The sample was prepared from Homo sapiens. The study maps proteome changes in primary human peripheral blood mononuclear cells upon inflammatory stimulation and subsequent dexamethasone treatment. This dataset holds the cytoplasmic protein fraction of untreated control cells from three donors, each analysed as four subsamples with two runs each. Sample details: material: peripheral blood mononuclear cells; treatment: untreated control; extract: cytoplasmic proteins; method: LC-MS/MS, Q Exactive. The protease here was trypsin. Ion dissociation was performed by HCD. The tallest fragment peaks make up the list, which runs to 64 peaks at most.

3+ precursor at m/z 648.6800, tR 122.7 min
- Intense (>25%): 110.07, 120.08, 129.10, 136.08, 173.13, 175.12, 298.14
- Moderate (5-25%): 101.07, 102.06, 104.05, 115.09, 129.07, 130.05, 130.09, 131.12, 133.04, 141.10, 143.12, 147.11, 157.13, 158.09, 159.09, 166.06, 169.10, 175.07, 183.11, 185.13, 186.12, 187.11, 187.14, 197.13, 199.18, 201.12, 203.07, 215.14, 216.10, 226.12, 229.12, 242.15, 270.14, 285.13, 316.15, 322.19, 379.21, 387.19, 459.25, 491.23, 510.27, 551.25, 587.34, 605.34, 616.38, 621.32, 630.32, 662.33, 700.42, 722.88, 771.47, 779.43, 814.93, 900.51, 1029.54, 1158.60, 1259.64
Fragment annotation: 175.12 = y1+ | 322.19 = y2+ | 459.25 = y3+ | 587.34 = y4+ | 700.42 = y5+ | 771.47 = y6+ | 900.51 = y7+ | 1029.54 = y8+ | 1158.60 = y9+ | 1259.64 = y10+ | 630.32 = y10++ | 722.88 = y12++ | 779.43 = y13++ | 814.93 = y14++ | 203.07 = b2+ | 316.15 = b3+ | 387.19 = b4+ | 158.09 = y1-NH3+ | 621.32 = y10-H2O++ | 298.14 = b3-H2O+ | 175.07 = a2+ | 157.13 = int LA-CO | 173.13 = int SL-CO | 183.11 = int SL-H2O | 185.13 = int LA | 186.12 = int GK | 201.12 = int SL | 242.15 = int ALG | 285.13 = int HF | 102.06 = immonium E | 110.07 = immonium H | 120.08 = immonium F
Matches:
- DSLALGKTEEEALKHFR | near certain, 99%
Mods: none
Molecular formula: C85H138N24O28
Monoisotopic mass: 1943.0112 Da
Bond coverage: 14 of 16
Source protein: Phosphatidylinositol 4,5-bisphosphate 3-kinase catalytic subunit delta isoform (PIK3CD, O00329)
Position in protein: 1000-1016
Species: Homo sapiens
Stretches of unproven order: D1-S2, G6-K7